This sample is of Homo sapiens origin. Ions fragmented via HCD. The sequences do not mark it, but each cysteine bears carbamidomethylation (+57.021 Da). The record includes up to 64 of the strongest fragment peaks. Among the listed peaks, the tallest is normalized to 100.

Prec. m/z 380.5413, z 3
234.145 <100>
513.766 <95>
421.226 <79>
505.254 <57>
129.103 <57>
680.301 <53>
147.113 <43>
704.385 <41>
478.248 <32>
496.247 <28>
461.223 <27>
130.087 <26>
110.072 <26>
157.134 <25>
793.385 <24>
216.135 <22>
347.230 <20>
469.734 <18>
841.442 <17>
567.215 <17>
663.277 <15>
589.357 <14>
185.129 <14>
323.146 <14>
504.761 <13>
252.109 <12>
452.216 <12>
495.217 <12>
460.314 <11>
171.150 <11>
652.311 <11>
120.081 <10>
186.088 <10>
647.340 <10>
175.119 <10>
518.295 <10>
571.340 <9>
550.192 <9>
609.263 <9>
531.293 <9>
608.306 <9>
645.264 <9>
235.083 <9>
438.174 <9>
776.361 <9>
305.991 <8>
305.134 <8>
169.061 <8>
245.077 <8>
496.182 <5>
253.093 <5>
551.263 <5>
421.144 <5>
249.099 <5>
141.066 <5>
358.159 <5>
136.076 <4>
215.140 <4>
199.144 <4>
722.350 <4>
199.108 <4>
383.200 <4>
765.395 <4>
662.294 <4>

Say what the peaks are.
immonium H at 110.072; y(1)-H2O at 129.103; y(1)-NH3 at 130.087; y(1) at 147.113; a(2) at 157.134; b(2) at 185.129; int(AN) at 186.088; y(2)-H2O at 216.135; y(2) at 234.145; int(DE) at 245.077; int(NH) at 252.109; int(HD) at 253.093; int(ANH) at 323.146; y(3) at 347.230; y(7)(2+) at 421.226; int(ANHD) at 438.174; y(4) at 460.314; y(8)-NH3(2+) at 469.734; y(8)(2+) at 478.248; int(HDEL) at 495.217; int(NHDE) at 496.182; y(9)-H2O(2+) at 504.761; y(9)-NH3(2+) at 505.254; y(9)(2+) at 513.766; b(5) at 551.263; y(5) at 589.357; a(6) at 652.311; b(6)-H2O at 662.294; b(6)-NH3 at 663.277; b(6) at 680.301; y(6) at 704.385; a(7) at 765.395; b(7)-NH3 at 776.361; b(7) at 793.385; y(7) at 841.442

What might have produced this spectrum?
#1 LANHDELISK, very high, 99%

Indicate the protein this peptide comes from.
Protein yippee-like 2 (YPEL2, Q96QA6), residues 30 to 39 (not unique: other genes encoding it, 1).

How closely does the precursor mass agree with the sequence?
+3.4 ppm, based on a calculated m/z of 380.5400.